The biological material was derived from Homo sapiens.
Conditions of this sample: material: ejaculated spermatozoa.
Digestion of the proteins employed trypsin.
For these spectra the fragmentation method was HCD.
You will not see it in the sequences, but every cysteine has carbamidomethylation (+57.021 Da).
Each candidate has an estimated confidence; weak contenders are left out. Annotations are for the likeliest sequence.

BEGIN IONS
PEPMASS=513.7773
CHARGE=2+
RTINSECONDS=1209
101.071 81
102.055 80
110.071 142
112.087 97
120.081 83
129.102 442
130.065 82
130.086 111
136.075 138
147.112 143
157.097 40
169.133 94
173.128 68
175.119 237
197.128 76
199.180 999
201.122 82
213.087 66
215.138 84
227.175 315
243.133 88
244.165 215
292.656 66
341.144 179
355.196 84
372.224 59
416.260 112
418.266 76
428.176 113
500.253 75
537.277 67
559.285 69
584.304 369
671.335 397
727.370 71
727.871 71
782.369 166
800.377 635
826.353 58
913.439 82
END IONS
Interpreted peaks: 101.071 is Imm-Q | 102.055 is Imm-E | 129.102 is y1-H2O | 130.086 is y1-NH3 | 147.112 is y1 | 199.180 is a2 | 213.087 is int. PD | 215.138 is int. LE-CO | 227.175 is b2 | 243.133 is int. LE | 244.165 is y2 | 292.656 is y5++ | 341.144 is int. PDQ | 355.196 is y3-NH3 | 372.224 is y3 | 428.176 is int. SPDQ | 584.304 is y5 | 671.335 is y6 | 782.369 is y7-H2O | 800.377 is y7
Hits:
1. LLESPDQPK - 99%
Modified residues: none | Precursor error: +0.7 ppm | Protein match: EF-hand calcium-binding domain-containing protein 5 (EFCAB5, A4FU69) | Location: 484-492 | Organism: Homo sapiens | Residues whose order the peaks leave open: P5-D6